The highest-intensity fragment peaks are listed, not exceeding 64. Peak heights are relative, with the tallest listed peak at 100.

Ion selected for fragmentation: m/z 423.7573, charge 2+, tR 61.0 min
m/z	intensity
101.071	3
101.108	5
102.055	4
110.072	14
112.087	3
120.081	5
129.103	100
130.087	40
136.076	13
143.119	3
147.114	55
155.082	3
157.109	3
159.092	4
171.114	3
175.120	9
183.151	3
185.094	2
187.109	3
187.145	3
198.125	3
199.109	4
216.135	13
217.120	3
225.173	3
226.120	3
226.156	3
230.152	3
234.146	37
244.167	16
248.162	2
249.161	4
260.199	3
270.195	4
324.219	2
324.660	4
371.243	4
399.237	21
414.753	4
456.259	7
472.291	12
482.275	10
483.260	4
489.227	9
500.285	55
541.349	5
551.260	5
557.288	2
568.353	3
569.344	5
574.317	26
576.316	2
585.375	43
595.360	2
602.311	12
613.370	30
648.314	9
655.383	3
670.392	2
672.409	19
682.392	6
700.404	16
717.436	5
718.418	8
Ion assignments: {"101.108": "immonium K", "102.055": "immonium E", "112.087": "immonium R-NH3", "129.103": "y(1)-H2O", "130.087": "y(1)-NH3", "147.114": "y(1)", "216.135": "y(2)-H2O", "217.120": "y(2)-NH3", "234.146": "y(2)", "270.195": "b(2)", "371.243": "a(3)", "399.237": "b(3)", "414.753": "p-H2O²⁺", "472.291": "a(4)", "482.275": "b(4)-H2O", "483.260": "b(4)-NH3", "500.285": "b(4)", "585.375": "a(5)", "595.360": "b(5)-H2O", "613.370": "b(5)", "672.409": "a(6)", "682.392": "b(6)-H2O", "700.404": "b(6)"}
Match: RLETLSK
Probability: 0.95
Modifications: none; Precursor mass error: +3.5 ppm; Observed mass: 845.500 Da

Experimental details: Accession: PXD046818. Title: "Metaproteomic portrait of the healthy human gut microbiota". Sample conditions: organism: human gut metagenome; material: feces; clinical group: healthy. Proteins were proteolysed with trypsin. Peptides were fragmented with HCD and the spectra were recorded on orbitrap.